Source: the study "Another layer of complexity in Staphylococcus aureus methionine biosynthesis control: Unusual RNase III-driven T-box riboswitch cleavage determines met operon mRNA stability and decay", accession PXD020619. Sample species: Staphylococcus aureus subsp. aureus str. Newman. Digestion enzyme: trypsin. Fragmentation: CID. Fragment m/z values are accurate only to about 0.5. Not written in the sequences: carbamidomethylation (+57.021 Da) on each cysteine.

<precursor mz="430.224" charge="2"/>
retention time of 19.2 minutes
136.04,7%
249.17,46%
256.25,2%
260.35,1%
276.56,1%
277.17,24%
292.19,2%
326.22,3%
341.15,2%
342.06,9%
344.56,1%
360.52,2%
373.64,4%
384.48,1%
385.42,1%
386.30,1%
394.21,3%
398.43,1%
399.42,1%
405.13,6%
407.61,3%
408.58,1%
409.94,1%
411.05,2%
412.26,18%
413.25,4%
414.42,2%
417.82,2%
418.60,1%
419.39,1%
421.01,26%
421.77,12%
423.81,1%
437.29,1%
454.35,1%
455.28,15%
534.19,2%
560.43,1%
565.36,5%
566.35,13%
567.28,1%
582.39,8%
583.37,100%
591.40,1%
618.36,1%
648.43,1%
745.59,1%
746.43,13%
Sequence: LYQENGK[Label:13C(6)15N(2)] [almost certain]
Mods: a heavy SILAC label on K7; Calculated mass: 858.4327 Da; Protein: Uncharacterized protein (NWMN_1746, A0A0H3KHB9); Position in protein: 154-160; Taxon: Staphylococcus aureus; Precursor neutral mass: 858.433 Da
Peak assignments:
136.04,7% imm. Y
249.17,46% a2+
256.25,2% n/a
260.35,1% n/a
276.56,1% n/a
277.17,24% b2+
292.19,2% n/a
326.22,3% y3+
341.15,2% n/a
342.06,9% n/a
344.56,1% n/a
360.52,2% n/a
373.64,4% y6++
384.48,1% n/a
385.42,1% n/a
386.30,1% n/a
394.21,3% n/a
398.43,1% n/a
399.42,1% n/a
405.13,6% b3+
407.61,3% n/a
408.58,1% n/a
409.94,1% n/a
411.05,2% n/a
412.26,18% n/a
413.25,4% n/a
414.42,2% n/a
417.82,2% n/a
418.60,1% n/a
419.39,1% n/a
421.01,26% parent-H2O++
421.77,12% n/a
423.81,1% n/a
437.29,1% n/a
454.35,1% n/a
455.28,15% y4+
534.19,2% n/a
560.43,1% n/a
565.36,5% y5-H2O+
566.35,13% y5-NH3+
567.28,1% y5-NH3+ M+1
582.39,8% n/a
583.37,100% y5+
591.40,1% n/a
618.36,1% n/a
648.43,1% n/a
745.59,1% n/a
746.43,13% y6+